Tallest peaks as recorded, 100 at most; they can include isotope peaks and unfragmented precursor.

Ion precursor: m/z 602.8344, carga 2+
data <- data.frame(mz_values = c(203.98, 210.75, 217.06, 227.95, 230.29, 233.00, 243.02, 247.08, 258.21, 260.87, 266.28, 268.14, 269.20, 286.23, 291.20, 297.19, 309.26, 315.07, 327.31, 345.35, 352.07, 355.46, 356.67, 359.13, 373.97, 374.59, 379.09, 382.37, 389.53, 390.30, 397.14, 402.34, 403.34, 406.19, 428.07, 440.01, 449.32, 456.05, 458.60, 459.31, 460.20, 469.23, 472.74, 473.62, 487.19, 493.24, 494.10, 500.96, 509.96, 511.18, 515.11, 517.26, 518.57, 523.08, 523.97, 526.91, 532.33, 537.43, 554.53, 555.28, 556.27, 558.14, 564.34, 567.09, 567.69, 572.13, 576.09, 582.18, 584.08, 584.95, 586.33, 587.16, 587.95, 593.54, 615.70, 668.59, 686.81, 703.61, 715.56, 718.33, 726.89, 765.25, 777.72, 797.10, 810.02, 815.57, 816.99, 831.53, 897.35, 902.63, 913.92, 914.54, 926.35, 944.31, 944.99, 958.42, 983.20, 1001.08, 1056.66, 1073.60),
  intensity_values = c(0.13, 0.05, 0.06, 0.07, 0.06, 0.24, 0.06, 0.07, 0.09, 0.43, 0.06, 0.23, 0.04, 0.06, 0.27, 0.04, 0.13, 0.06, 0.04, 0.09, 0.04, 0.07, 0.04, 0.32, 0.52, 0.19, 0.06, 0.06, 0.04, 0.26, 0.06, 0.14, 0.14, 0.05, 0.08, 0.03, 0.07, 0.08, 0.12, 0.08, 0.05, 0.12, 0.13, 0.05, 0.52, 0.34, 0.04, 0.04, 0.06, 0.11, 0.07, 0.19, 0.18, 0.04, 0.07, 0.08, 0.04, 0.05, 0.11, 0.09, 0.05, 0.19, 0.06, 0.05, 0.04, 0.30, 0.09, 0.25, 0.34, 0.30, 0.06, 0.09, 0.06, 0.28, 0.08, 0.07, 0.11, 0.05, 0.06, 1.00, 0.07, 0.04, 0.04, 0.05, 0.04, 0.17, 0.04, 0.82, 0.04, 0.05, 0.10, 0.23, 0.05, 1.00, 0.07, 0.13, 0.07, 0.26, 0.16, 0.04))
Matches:
1. MELLLSQVSGK [0.99]
PTMs: none
Formula: C52H93N13O17S
Precursor error: +0.8 ppm
Explained intensity: 45%
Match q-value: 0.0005
Source protein: Acidic ribosomal protein P2a-2 (Os01g0191100, A0A0P0UZY4)
Residues: 39-49
Precursor neutral mass: 1203.654 Da
Peak assignments:
y_2 203.98
y_3 291.20
y_4 390.30
y_5 518.57
y_7 718.33
y_8 831.53
y_9 944.31
y_9^2 472.74
y_10 1073.60
b_2 260.87
b_3 373.97
b_4 487.19
b_7 815.57
b_8 914.54
y_10-NH3 1056.66
b_2-H2O 243.02
b_4-H2O 469.23
a_2 233.00
a_4 459.31

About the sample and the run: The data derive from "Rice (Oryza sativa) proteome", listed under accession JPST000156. The sample material stems from Oryza sativa. Experimental condition: material: undifferentiated cultured cells; extract: tryptic digest; fraction: SCX fraction 1. Digested with trypsin. The mass spectrometer used for acquisition was LTQ Orbitrap. Low-resolution MS/MS; allow 0.5 m/z on fragment masses.